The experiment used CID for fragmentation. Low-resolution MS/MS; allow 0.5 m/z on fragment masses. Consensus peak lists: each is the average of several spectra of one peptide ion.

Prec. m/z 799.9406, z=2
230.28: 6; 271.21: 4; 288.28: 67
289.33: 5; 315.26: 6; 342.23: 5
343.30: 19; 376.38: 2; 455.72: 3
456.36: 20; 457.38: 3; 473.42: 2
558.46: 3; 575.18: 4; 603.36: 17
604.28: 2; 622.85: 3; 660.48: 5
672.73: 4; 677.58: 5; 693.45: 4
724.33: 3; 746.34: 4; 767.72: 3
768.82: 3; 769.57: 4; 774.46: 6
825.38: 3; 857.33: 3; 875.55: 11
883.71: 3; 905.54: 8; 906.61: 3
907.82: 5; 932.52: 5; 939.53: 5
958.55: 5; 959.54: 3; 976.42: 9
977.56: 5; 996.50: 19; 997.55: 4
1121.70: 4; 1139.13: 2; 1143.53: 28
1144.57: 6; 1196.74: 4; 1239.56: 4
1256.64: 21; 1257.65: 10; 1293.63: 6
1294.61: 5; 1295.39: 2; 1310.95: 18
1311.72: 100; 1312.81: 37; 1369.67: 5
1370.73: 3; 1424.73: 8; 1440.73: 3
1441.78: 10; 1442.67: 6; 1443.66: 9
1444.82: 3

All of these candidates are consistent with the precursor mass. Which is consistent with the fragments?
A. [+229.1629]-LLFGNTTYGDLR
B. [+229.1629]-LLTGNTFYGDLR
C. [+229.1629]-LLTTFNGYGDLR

It is A, [+229.1629]-LLFGNTTYGDLR. Totals of matched b and y ions: 18 for A, 10 for B and 10 for C.

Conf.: 99%
Labelled peaks: y2+ at 288.28 | y6+ at 724.33 | y7+ at 825.38 | y8+ at 939.53 | y9+ at 996.50 | y10+ at 1143.53 | y11+ at 1256.64 | b1+ at 343.30 | b2+ at 456.36 | b3+ at 603.36 | b4+ at 660.48 | b5+ at 774.46 | b6+ at 875.55 | b7+ at 976.42 | b9+ at 1196.74 | b10+ at 1311.72 | b11+ at 1424.73 | y2-NH3+ at 271.21 | y11-NH3+ at 1239.56 | b7-H2O+ at 958.55 | b8-H2O+ at 1121.70 | b10-H2O+ at 1293.63 | a1+ at 315.26 | b2+ isotope at 457.38 | b3+ isotope at 604.28 | b7+ isotope at 977.56 | y9+ isotope at 997.55 | y10+ isotope at 1144.57 | y11+ isotope at 1257.65 | b10+ isotope at 1312.81